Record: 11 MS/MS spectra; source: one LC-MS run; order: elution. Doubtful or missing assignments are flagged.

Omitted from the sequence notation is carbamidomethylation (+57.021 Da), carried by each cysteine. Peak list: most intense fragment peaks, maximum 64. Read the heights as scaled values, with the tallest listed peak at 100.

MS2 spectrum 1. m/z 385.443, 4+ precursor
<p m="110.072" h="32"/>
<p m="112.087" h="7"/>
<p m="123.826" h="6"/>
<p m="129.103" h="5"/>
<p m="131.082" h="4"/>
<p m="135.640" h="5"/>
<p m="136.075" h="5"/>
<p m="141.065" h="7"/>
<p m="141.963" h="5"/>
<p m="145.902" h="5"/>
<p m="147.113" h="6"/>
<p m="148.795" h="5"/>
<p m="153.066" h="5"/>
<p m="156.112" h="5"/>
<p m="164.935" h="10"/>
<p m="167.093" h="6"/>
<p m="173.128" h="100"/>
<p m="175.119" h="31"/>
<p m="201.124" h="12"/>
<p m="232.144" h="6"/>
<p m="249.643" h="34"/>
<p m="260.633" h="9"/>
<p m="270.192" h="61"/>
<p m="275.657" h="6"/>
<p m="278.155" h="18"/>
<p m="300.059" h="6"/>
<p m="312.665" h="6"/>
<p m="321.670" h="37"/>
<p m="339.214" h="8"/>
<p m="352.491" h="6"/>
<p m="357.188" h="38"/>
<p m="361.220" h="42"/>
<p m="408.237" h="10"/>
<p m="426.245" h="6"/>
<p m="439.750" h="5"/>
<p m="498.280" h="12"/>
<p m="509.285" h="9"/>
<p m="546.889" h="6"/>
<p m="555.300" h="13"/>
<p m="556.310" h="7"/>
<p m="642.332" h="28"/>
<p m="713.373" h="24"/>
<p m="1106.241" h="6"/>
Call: RLSSTS(ph)LASGHSVR selected as M+1 [outside chance]; RLS(ph)STSLASGHSVR selected as M+1 [outside chance]; RLSS(ph)TSLASGHSVR selected as M+1 [outside chance]; RLSST(ph)SLASGHSVR selected as M+1 [outside chance]
These differ only in where the modification sits.
Annotated peaks for the leading candidate: 173.128 LS-28 internal; 270.192 b2; 361.220 y3; 357.188 y7^2; 321.670 y6^2; 249.643 y4^2; 110.072 immonium H; 175.119 y1; 642.332 y6; 713.373 y7; 278.155 y5^2; 555.300 y5; 201.124 LS internal; 498.280 y4; 339.214 b3-18; 112.087 immonium R-17; 426.245 b4-18; 312.665 y6-18^2

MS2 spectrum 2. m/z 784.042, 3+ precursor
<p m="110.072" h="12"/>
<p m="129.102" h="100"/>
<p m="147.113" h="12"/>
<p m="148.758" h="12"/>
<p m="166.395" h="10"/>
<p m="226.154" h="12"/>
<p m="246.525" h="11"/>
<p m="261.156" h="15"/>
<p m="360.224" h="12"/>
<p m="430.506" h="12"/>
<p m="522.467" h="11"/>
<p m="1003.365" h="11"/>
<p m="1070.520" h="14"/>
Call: KPS(ph)GLN(deam)GEASKSQEM(ox)VHLVNK [uncertain]
Annotated peaks: 129.102 y1-18; 261.156 y2; 360.224 y3; 147.113 y1; 226.154 b2; 110.072 immonium H

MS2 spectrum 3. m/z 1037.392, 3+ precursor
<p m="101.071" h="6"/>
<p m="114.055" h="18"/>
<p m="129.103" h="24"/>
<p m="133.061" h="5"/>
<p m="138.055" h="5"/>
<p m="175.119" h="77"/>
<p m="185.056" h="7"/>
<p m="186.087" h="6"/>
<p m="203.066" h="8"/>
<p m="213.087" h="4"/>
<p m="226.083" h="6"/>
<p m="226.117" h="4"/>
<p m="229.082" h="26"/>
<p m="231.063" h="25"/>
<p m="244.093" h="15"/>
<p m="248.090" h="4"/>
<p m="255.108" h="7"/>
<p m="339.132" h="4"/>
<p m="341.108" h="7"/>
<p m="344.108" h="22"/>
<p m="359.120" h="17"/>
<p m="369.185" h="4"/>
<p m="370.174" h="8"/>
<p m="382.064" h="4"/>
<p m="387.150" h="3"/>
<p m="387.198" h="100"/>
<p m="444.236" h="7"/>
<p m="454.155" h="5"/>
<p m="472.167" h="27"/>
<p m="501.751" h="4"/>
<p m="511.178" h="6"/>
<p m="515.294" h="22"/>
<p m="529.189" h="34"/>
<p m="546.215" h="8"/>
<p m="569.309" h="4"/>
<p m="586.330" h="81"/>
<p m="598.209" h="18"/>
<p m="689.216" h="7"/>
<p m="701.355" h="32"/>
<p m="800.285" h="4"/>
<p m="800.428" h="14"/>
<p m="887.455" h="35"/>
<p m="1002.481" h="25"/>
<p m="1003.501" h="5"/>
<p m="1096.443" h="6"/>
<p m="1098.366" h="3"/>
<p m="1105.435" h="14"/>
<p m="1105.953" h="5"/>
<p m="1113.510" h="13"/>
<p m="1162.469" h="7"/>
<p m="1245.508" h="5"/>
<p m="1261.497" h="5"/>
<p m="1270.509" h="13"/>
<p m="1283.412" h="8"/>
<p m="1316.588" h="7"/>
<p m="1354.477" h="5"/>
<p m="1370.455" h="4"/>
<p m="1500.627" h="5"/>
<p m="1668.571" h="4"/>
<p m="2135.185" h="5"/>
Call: ADDQGCIEEQGVEDS(ph)ANEDS(ph)VDAKPDR selected as M+1 [favoured]; ADDQGCIEEQGVEDS(ph)AN(deam)EDS(ph)VDAKPDR [outside chance]
A deamidated peptide is hard to tell from a heavier isotope of the unmodified one.
Annotated peaks for the leading candidate: 387.198 y3; 586.330 y5; 175.119 y1; 701.355 y6; 231.063 DD internal; 515.294 y4; 359.120 DDQ internal; 244.093 DQ internal; 800.428 y7; 1113.510 y10-98; 203.066 DD-28 internal; 370.174 y3-17; 186.087 QG internal; 101.071 immonium Q; 213.087 PD internal; 369.185 y3-18; 569.309 y5-17; 387.150 EEQ internal

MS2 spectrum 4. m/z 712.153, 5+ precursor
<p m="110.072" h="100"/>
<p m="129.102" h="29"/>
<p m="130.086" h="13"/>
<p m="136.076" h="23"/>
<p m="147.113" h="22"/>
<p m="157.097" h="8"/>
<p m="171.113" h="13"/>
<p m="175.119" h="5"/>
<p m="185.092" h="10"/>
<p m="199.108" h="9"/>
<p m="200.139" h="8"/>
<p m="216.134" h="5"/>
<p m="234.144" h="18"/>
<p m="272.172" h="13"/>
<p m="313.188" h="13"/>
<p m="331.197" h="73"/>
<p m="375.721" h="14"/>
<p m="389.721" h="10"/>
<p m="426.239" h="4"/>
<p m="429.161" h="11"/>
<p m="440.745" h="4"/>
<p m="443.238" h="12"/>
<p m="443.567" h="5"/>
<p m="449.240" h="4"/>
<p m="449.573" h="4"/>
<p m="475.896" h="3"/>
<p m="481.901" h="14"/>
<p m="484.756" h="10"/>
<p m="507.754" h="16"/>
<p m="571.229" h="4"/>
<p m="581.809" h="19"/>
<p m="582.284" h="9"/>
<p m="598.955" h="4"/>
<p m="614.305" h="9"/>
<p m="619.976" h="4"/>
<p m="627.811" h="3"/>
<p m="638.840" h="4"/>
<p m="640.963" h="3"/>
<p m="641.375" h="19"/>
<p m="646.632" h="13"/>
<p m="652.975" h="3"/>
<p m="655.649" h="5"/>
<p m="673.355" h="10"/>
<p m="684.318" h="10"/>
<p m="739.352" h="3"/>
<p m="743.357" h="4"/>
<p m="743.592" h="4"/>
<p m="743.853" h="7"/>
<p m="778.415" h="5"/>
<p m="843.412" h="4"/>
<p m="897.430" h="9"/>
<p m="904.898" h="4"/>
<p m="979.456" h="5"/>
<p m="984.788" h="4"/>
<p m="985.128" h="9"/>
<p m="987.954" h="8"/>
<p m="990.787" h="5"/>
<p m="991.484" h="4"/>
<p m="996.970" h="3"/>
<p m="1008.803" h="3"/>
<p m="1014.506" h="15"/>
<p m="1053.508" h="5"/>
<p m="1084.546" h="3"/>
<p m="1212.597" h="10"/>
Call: RGLLSNHTGSPRS(ph)PSTTYLHTPTPSEDAAIPSK selected as M+1 [uncertain]; RGLLSNHTGS(ph)PRSPSTTYLHTPTPSEDAAIPSK selected as M+1 [outside chance]
These differ only in where the modification sits.
Annotated peaks for the leading candidate: 110.072 immonium H; 331.197 y3; 129.102 y1-18; 136.076 immonium Y; 147.113 y1; 641.375 b6; 234.144 y2; 507.754 y10^2; 1014.506 y10; 481.901 b13^3; 171.113 GL internal; 313.188 y3-18; 130.086 y1-17; 429.161 PSED internal; 673.355 b13-98^2; 1212.597 y12; 185.092 SP internal; 389.721 b7^2; 199.108 TP internal; 157.097 y3-18^2; 987.954 b18-18^2; 1053.508 b19^2; 990.787 b27^3; 216.134 y2-18; 426.239 b12^3; 638.840 b12^2; 996.970 b18^2

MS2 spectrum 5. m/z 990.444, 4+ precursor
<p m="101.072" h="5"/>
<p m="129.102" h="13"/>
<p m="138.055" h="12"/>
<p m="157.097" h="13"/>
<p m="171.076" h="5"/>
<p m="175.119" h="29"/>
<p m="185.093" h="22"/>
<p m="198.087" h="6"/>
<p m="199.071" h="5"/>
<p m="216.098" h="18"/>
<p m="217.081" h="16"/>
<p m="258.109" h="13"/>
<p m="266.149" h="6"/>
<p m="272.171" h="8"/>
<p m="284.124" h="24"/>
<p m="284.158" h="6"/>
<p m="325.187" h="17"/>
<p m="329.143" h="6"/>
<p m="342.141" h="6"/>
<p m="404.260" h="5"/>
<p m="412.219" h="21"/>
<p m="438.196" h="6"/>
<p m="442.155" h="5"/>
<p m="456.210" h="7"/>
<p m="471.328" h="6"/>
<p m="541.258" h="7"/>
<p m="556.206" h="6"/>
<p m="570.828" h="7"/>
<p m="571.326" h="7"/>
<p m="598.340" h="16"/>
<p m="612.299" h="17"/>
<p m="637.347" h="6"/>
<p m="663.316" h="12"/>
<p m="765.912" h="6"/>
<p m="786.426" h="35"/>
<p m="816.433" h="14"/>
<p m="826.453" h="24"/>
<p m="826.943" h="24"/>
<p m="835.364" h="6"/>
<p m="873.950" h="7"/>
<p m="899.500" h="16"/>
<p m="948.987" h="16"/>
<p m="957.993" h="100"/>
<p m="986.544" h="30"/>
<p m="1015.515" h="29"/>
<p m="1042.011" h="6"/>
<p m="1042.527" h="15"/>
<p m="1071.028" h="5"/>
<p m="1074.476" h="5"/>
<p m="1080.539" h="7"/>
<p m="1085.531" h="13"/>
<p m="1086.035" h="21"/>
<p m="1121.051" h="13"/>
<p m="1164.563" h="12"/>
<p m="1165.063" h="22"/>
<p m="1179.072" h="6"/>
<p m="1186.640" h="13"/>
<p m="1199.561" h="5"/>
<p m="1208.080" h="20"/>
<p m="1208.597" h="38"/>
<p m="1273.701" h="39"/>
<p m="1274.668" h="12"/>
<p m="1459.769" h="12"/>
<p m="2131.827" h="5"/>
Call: SPVQEASSATDTDTNS(ph)QEDPADTASVSSLSLSTGHTKR selected as M+1 [outside chance]; SPVQEASS(ph)ATDTDTNSQEDPADTASVSSLSLSTGHTKR selected as M+1 [outside chance]; SPVQEAS(ph)SATDTDTNSQEDPADTASVSSLSLSTGHTKR selected as M+1 [outside chance]; SPVQEASSAT(ph)DTDTNSQEDPADTASVSSLSLSTGHTKR selected as M+1 [outside chance]
These differ only in where the modification sits.
Annotated peaks for the leading candidate: 957.993 y19^2; 1273.701 y12; 786.426 y7; 986.544 y9; 175.119 y1; 1015.515 y20^2; 284.124 DPA internal; 185.093 b2; 412.219 b4; 216.098 TN internal; 612.299 b6; 325.187 PVQ internal; 217.081 TD internal; 948.987 y19-18^2; 899.500 y8; 598.340 y5; 816.433 y16^2; 1186.640 y11; 258.109 QE internal; 157.097 a2; 1459.769 y14; 873.950 y17^2; 541.258 b5; 456.210 PADTA internal; 198.087 TN-18 internal; 329.143 QEA internal; 284.158 b3; 637.347 y12^2; 266.149 b3-18; 765.912 y15^2; 199.071 TD-18 internal; 1071.028 y21-18^2; 101.072 immonium Q; 404.260 y3

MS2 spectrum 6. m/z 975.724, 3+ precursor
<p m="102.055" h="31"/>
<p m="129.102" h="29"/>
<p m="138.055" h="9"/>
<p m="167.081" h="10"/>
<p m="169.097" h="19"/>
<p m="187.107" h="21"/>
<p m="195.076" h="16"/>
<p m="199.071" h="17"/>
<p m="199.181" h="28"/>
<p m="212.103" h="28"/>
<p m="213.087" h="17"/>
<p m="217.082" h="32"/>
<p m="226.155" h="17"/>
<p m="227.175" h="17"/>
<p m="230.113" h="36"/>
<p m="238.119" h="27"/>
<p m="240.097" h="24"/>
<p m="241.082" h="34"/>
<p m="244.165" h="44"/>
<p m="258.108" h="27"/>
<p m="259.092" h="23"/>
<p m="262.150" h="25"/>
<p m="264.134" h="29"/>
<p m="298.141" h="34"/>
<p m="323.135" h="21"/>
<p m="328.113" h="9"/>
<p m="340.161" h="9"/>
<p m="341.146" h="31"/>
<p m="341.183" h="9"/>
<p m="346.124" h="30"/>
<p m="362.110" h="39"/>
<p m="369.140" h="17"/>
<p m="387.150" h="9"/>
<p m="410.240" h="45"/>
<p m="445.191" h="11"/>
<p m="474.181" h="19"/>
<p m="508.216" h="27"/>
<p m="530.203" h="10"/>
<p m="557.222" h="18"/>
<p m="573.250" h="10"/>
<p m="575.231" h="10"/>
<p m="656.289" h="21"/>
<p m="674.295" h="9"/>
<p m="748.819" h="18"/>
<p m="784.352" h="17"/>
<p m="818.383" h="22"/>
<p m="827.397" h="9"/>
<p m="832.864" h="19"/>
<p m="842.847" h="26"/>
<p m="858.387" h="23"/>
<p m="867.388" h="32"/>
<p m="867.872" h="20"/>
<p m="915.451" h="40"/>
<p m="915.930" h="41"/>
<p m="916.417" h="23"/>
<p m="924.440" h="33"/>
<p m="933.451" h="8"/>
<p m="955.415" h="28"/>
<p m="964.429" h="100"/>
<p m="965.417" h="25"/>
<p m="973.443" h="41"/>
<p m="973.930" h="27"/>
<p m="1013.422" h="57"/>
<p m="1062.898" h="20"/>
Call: VSEEQTQPPS(ph)PAGAGMSTAMGRS(ph)PS(ph)PK [uncertain]; VSEEQTQPPS(ph)PAGAGMS(ph)TAMGRSPS(ph)PK [outside chance]; VSEEQTQPPS(ph)PAGAGMST(ph)AMGRSPS(ph)PK [outside chance]; VSEEQT(ph)QPPSPAGAGMSTAMGRS(ph)PS(ph)PK [outside chance]
These differ only in where the modification sits.
Annotated peaks for the leading candidate: 1013.422 y20-98^2; 410.240 y4-98; 244.165 y2; 362.110 PPS(ph) internal; 298.141 b3-18; 102.055 immonium E; 346.124 SEE internal; 129.102 y1-18; 508.216 y4; 656.289 b6-18; 187.107 b2; 474.181 SEEQ internal; 169.097 b2-18; 832.864 y17-98^2; 748.819 y15-98^2; 369.140 EEQ-18 internal; 226.155 y2-18; 784.352 b7-18; 445.191 b4; 573.250 b5; 530.203 PPS(ph)PA internal; 674.295 b6; 328.113 SEE-18 internal; 387.150 EEQ internal

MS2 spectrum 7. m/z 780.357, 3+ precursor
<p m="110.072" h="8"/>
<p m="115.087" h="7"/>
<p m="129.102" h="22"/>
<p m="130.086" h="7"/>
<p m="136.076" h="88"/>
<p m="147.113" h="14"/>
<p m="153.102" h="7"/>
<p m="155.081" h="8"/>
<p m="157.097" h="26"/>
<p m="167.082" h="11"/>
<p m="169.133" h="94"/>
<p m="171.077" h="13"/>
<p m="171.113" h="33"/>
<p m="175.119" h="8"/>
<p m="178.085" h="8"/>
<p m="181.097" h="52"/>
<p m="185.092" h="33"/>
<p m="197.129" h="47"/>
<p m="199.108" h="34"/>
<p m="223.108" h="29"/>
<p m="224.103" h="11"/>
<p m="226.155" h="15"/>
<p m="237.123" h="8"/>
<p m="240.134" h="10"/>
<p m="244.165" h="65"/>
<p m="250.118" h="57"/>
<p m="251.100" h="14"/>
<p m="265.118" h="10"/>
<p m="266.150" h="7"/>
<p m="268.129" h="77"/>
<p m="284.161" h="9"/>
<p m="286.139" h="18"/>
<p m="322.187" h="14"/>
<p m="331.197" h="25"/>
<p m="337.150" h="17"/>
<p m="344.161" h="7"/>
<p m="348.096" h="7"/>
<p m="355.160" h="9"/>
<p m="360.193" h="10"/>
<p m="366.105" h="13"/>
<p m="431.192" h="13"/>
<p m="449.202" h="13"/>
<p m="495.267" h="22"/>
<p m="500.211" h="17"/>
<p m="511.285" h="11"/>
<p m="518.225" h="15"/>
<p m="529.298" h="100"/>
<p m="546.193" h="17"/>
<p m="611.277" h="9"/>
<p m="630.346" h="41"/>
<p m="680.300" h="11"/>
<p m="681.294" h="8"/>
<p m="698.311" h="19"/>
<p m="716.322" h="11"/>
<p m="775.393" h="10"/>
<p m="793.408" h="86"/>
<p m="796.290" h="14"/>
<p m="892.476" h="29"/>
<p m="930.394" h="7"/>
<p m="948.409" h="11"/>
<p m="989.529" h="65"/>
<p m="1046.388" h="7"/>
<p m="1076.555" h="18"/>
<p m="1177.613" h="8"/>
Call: YSPTS(ph)PTYSPTSPVYTPTSPK selected as M+1 [favoured]; YSPTSPTYS(ph)PTSPVYTPTSPK selected as M+1 [outside chance]; YSPTSPT(ph)YSPTSPVYTPTSPK selected as M+1 [outside chance]
These differ only in where the modification sits.
Annotated peaks for the leading candidate: 529.298 y5; 169.133 PV-28 internal; 136.076 immonium Y; 793.408 y7; 268.129 SPT-18 internal; 989.529 y9; 244.165 y2; 181.097 PT-18 internal; 197.129 PV internal; 630.346 y6; 199.108 PT internal; 185.092 SP internal; 171.113 PT-28 internal; 892.476 y8; 223.108 a2; 157.097 y3-18^2; 331.197 y3; 129.102 y1-18; 495.267 y9^2; 286.139 SPT internal; 1076.555 y10; 518.225 b5-98; 226.155 y2-18; 251.100 b2; 796.290 b7-18; 147.113 y1; 431.192 b4-18; 449.202 b4; 366.105 PTS(ph) internal; 716.322 b7-98; 511.285 y5-18; 167.082 SP-18 internal; 775.393 y7-18; 265.118 TY internal; 360.193 PVY internal; 284.161 SPV internal; 237.123 TY-28 internal; 1177.613 y11; 130.086 y1-17; 266.150 SPV-18 internal; 348.096 PTS(ph)-18 internal; 1046.388 b9-18

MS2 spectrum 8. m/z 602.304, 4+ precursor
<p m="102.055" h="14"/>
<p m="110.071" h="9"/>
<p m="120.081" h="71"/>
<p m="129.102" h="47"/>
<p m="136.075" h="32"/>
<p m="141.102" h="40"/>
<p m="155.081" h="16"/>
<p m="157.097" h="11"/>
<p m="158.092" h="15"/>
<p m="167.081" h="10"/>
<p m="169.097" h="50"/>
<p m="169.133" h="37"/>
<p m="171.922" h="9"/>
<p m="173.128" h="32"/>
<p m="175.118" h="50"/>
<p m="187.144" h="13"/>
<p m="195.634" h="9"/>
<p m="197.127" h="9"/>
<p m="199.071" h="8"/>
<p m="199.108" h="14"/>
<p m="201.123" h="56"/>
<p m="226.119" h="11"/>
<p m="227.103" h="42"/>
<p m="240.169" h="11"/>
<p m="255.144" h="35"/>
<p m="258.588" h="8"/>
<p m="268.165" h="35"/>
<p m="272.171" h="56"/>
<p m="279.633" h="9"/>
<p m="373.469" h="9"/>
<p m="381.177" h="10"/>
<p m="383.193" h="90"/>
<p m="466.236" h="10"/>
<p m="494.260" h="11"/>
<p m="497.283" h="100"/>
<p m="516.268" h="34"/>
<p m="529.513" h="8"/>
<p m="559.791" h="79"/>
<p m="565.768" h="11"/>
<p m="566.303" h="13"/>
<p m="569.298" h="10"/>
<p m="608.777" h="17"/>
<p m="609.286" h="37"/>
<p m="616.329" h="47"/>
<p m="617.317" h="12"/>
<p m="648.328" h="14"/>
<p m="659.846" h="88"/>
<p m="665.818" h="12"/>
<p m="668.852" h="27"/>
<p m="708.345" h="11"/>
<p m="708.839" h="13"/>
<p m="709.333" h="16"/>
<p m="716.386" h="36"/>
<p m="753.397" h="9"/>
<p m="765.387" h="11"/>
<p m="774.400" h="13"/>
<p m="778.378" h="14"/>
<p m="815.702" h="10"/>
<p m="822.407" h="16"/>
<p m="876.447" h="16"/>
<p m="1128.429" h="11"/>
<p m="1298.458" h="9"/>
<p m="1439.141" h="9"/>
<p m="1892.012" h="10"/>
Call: APVPEPGLDLSLSPRPDS(ph)PQPR selected as M+1 [secure]
Modified residues: phosphorylation on S18 | Matched intensity: 71% | Backbone bonds with an ion: 10 of 21
Annotated peaks: 497.283 y4; 383.193 PGLD internal; 659.846 y12-98^2; 559.791 y10-98^2; 201.123 LS internal; 272.171 y2; 169.097 b2; 175.118 y1; 616.329 y11-98^2; 227.103 PE internal; 141.102 a2; 169.133 PV-28 internal; 609.286 PEPGLD internal; 716.386 y13-98^2; 255.144 y2-17; 268.165 b3; 516.268 y9-98^2; 173.128 LS-28 internal; 608.777 y10^2; 155.081 PG internal; 876.447 b9; 158.092 y1-17; 778.378 y7-98; 648.328 b7; 102.055 immonium E; 199.108 PE-28 internal; 708.839 y12^2; 566.303 y5-98; 240.169 a3; 226.119 PQ internal; 494.260 b5; 381.177 PEPG internal; 197.127 PV internal

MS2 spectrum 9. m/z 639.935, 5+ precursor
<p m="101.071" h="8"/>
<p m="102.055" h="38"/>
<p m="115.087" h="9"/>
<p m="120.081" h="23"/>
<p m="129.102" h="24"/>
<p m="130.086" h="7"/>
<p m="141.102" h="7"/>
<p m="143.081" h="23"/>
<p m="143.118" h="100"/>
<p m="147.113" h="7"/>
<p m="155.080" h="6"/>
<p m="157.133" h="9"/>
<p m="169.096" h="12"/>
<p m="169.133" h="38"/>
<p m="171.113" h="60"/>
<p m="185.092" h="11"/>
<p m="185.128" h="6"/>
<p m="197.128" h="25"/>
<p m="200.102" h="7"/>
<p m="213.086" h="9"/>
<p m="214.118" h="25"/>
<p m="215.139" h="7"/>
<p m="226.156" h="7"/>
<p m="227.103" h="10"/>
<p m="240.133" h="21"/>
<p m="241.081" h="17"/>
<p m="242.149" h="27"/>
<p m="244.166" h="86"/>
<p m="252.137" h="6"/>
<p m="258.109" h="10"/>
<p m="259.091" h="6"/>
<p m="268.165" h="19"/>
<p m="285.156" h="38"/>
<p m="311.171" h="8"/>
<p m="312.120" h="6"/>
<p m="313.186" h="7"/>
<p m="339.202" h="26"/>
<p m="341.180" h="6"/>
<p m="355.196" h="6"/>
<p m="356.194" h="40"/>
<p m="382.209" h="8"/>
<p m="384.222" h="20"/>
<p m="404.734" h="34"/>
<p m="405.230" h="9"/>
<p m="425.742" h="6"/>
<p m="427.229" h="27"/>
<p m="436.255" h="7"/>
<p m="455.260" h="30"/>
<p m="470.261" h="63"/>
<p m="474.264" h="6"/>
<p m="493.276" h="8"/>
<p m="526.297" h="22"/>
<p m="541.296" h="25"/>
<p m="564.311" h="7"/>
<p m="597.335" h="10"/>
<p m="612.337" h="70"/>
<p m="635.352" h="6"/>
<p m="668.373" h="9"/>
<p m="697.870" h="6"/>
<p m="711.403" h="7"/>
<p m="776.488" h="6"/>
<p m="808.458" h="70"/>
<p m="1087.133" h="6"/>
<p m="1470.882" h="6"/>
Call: AVAAAAAAAVT(ph)PAAIAAATTTLAQEEPVAAPEPK selected as M+1 [probable]
Modified residues: phosphorylation on T11 | Matched intensity: 83% | Backbone bonds with an ion: 15 of 33 | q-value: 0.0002
Annotated peaks: 143.118 a2; 244.166 y2; 612.337 y6; 808.458 y8; 470.261 y4; 171.113 b2; 169.133 PV-28 internal; 102.055 immonium E; 285.156 AAAA internal; 404.734 y8^2; 455.260 b6; 242.149 b3; 339.202 PVAA internal; 197.128 PV internal; 541.296 y5; 214.118 AAA internal; 129.102 y1-18; 143.081 AA internal; 526.297 b7; 240.133 PAA internal; 384.222 b5; 268.165 PVA internal; 241.081 EE-18 internal; 169.096 PA internal; 597.335 b8; 227.103 EP internal; 258.109 QE internal; 157.133 AI-28 internal; 668.373 b9; 115.087 AA-28 internal; 101.071 immonium Q; 147.113 y1; 141.102 PA-28 internal; 711.403 y7; 313.186 b4; 436.255 PVAAP internal; 215.139 TL internal; 130.086 y1-17; 200.102 AQ internal; 226.156 y2-18; 355.196 y3-18; 259.091 EE internal; 185.128 AI internal

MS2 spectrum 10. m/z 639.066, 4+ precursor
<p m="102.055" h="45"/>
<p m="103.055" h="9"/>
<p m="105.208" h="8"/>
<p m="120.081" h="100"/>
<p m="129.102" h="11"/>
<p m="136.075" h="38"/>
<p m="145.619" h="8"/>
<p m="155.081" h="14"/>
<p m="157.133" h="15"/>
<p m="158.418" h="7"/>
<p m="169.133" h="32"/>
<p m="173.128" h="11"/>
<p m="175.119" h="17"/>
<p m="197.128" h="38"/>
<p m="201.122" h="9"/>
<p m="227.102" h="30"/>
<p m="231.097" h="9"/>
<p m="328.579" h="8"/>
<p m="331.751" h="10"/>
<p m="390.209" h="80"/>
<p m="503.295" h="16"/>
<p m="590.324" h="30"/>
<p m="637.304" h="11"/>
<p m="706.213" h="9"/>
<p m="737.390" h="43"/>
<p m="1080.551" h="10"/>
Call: LAPEEEAGGAGT(ph)PVITEIFSLGGTR selected as M+1 [favoured]; LAPEEEAGGAGTPVIT(ph)EIFSLGGTR selected as M+1 [outside chance]
These differ only in where the modification sits.
Annotated peaks for the leading candidate: 120.081 immonium F; 390.209 y4; 102.055 immonium E; 737.390 y7; 197.128 PV internal; 169.133 PV-28 internal; 227.102 PE internal; 590.324 y6; 175.119 y1; 503.295 y5; 157.133 a2; 173.128 SL-28 internal; 1080.551 y10; 201.122 SL internal; 231.097 TE internal

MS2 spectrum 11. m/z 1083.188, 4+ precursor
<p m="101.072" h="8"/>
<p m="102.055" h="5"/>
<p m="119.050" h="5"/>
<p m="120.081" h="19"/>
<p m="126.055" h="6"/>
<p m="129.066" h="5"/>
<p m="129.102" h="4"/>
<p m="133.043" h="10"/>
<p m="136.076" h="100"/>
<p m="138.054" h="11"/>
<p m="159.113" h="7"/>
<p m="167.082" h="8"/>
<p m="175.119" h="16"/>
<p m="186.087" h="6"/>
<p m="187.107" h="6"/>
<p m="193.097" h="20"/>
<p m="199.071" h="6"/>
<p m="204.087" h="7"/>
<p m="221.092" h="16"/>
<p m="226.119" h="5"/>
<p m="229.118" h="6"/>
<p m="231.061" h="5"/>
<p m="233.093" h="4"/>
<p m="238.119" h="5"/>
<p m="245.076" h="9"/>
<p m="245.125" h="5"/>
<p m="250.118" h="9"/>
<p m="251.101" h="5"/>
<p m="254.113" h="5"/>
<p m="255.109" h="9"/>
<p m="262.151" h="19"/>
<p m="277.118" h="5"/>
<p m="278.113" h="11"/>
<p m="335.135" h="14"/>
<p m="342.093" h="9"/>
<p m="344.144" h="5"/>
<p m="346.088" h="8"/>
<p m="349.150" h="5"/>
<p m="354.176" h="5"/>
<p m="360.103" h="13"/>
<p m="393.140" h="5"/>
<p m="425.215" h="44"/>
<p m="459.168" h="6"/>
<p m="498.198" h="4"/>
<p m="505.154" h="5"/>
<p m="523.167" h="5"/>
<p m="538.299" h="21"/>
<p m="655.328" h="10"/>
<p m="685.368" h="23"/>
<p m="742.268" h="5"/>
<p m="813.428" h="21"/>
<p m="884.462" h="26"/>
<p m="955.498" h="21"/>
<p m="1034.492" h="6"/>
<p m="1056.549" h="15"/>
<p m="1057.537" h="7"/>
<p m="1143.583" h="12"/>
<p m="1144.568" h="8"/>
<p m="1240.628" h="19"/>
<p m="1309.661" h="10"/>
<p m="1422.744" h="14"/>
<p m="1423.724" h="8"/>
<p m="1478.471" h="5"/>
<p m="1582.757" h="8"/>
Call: GYNYDEDFEDDDLYGQSVEDDYCIS(ph)PSTAAQFIYSR selected as M+2 [secure]
Modified residues: phosphorylation on S25 | Matched intensity: 83% | Backbone bonds with an ion: 15 of 35
Annotated peaks: 136.076 immonium Y; 425.215 y3; 884.462 y7; 685.368 y5; 955.498 y8; 813.428 y6; 538.299 y4; 193.097 a2; 120.081 immonium F; 262.151 y2; 1240.628 y11; 175.119 y1; 221.092 b2; 1056.549 y9; 1422.744 y13-98; 335.135 b3; 360.103 DED internal; 1143.583 y10; 278.113 YN internal; 1309.661 y12-98; 133.043 immonium C(cam); 655.328 y12-98^2; 250.118 YN-28 internal; 342.093 DED-18 internal; 245.076 DE internal; 1582.757 y14-98; 101.072 immonium Q; 346.088 DDD internal; 159.113 SV-28 internal; 186.087 GQ internal; 187.107 SV internal; 229.118 DL internal; 102.055 immonium E; 523.167 YDED internal; 349.150 YGQ internal; 251.101 YS internal; 393.140 NYD internal; 742.268 b6; 344.144 DDL internal; 277.118 FE internal; 231.061 DD internal; 245.125 y2-17; 233.093 YS-18 internal; 498.198 b4

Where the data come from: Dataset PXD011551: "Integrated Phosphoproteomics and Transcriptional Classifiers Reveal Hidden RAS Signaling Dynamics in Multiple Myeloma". The sample was prepared from Homo sapiens. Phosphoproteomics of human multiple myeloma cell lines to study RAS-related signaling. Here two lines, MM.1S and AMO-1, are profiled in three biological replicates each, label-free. Recorded for this sample: health: multiple myeloma; strain: MM.1S; extract: phosphopeptide enrichment (Fe3+-IMAC). Peptides were generated by digestion with trypsin. For these measurements the instrument was Q Exactive Plus and fragmentation was done by HCD.